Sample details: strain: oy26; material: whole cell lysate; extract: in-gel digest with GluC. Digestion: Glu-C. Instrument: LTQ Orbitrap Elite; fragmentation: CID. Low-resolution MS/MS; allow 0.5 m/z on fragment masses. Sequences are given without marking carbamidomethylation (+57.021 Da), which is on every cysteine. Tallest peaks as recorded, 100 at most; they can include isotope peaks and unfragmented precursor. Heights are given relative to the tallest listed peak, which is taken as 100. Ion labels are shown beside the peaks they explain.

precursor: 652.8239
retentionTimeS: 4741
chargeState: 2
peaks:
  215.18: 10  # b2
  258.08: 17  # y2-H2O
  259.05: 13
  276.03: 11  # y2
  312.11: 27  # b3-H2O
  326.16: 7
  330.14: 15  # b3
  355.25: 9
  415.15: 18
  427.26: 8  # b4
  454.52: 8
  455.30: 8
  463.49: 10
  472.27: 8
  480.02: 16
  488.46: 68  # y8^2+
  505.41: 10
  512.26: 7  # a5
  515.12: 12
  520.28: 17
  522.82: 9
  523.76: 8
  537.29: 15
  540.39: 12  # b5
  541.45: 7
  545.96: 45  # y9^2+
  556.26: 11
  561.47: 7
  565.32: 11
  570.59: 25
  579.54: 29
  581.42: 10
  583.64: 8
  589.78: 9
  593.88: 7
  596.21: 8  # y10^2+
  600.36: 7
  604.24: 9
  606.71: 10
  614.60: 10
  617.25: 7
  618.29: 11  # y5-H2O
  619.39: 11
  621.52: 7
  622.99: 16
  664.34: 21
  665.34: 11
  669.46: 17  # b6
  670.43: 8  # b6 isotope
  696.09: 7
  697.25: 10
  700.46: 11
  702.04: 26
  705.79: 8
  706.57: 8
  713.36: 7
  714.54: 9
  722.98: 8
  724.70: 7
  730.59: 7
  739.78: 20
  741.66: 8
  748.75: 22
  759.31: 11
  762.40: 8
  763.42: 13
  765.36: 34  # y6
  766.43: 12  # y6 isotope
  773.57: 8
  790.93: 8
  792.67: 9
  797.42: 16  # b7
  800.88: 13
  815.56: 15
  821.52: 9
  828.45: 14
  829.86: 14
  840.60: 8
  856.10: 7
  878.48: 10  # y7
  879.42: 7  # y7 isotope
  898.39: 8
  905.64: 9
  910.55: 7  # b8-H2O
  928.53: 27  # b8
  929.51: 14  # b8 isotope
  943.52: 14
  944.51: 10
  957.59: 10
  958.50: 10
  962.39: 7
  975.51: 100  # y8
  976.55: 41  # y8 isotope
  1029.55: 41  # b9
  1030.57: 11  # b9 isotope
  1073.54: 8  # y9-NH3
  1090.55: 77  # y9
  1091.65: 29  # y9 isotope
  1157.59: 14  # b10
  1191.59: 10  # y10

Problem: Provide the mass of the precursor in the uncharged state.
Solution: From (m/z − 1.00728) × 2 we get 1303.633 Da.

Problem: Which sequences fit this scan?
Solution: ITDPLEKMTQE [very strong]